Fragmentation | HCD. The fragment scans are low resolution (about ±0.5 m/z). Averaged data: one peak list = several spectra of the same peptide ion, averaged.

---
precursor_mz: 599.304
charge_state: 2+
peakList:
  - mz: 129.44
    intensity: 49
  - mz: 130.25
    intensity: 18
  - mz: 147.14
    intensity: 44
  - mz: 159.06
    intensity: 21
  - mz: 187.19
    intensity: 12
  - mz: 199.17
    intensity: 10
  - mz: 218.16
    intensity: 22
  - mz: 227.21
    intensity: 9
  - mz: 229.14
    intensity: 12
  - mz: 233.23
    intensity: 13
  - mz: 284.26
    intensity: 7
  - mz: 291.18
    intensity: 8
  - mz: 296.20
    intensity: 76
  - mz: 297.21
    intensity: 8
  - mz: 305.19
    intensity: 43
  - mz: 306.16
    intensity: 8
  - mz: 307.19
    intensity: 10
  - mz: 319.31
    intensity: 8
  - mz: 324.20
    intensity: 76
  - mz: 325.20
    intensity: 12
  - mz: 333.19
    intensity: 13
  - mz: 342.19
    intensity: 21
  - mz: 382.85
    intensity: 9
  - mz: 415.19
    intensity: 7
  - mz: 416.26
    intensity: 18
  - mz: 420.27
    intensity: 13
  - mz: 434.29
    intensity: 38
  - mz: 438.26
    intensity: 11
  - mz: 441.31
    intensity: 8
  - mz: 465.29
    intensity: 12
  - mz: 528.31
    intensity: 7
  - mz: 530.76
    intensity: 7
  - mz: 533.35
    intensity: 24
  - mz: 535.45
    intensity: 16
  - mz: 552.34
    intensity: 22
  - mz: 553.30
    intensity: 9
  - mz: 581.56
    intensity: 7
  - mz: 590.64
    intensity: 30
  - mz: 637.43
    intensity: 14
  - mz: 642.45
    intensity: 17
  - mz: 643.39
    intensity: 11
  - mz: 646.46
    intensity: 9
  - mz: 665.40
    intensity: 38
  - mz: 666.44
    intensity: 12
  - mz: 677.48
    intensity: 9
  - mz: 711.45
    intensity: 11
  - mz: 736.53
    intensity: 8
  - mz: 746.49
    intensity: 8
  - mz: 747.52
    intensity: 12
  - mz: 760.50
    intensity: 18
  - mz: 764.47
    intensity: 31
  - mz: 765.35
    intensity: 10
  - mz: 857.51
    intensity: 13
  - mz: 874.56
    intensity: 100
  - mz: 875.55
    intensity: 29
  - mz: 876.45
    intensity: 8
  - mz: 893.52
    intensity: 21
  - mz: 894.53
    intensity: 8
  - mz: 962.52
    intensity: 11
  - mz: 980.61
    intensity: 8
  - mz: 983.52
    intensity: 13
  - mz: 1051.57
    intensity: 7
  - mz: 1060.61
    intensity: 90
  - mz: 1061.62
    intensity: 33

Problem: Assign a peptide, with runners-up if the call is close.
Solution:
* HWNNLVESAK - near certain

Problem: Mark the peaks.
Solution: 147.14 is y1; 218.16 is y2; 305.19 is y3; 434.29 is y4; 533.35 is y5; 646.46 is y6; 760.50 is y7; 874.56 is y8; 1060.61 is y9; 530.76 is y9++; 324.20 is b2; 438.26 is b3; 552.34 is b4; 665.40 is b5; 333.19 is b5++; 764.47 is b6; 893.52 is b7; 980.61 is b8; 1051.57 is b9; 416.26 is y4-H2O; 857.51 is y8-NH3; 420.27 is b3-H2O; 746.49 is b6-H2O; 747.52 is b6-NH3; 962.52 is b8-H2O; 296.20 is a2; 637.43 is a5; 590.64 is prec-H2O++; 159.06 is imm W; 553.30 is b4 iso1; 666.44 is b5 iso1; 765.35 is b6 iso1; 875.55 is y8 iso1; 894.53 is b7 iso1; 1061.62 is y9 iso1

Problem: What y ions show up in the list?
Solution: y1, y2, y3, y4, y5, y6, y7, y8 and y9.

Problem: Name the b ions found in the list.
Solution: b2, b3, b4, b5, b6, b7, b8 and b9.

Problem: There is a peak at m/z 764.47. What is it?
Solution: The ion at m/z 764.47 is b6, corresponding to the first 6 residues (HWNNLV), charge 1+.

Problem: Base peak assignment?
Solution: The peak at m/z 874.56 is assigned to y8, which represents the last 8 residues (NNLVESAK), charge 1+.